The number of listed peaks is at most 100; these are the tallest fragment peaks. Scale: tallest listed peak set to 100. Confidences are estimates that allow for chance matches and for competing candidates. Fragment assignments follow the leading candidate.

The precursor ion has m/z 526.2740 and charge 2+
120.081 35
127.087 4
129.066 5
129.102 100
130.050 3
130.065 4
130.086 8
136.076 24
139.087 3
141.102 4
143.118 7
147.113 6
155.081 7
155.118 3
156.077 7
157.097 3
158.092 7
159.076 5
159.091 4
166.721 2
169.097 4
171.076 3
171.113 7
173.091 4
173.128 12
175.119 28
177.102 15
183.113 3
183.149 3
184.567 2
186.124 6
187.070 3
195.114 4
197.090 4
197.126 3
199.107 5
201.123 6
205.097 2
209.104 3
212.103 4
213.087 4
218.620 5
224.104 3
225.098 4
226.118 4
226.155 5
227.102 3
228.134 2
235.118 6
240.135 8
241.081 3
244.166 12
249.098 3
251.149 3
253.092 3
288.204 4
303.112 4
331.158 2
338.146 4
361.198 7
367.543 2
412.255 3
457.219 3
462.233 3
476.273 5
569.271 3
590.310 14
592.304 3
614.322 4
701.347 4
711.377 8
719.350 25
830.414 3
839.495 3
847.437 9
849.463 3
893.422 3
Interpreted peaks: Imm-F at 120.081, y1 at 175.119, y6 at 719.350, a2 at 177.102, y5 at 590.310, y7 at 847.437, y1-NH3 at 158.092, y4 at 476.273, internal NGM at 303.112, y2 at 288.204, y6-H2O at 701.347, y7-NH3 at 830.414, b4 at 462.233, b2 at 205.097
Top candidate: GFKENGMIR (confidence 0.90)
PTMs: none | Monoisotopic mass: 1050.5280 Da | Matched intensity: 29% | Bond coverage: 6 of 8 | Neutral mass: 1050.533 Da

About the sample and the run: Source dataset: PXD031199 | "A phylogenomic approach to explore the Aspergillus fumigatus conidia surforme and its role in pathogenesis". Sample conditions: material: conidial surface peptides (trypsin shaving); medium: potato dextrose agar. Proteolysis was carried out with trypsin. Instrument: Q Exactive HF.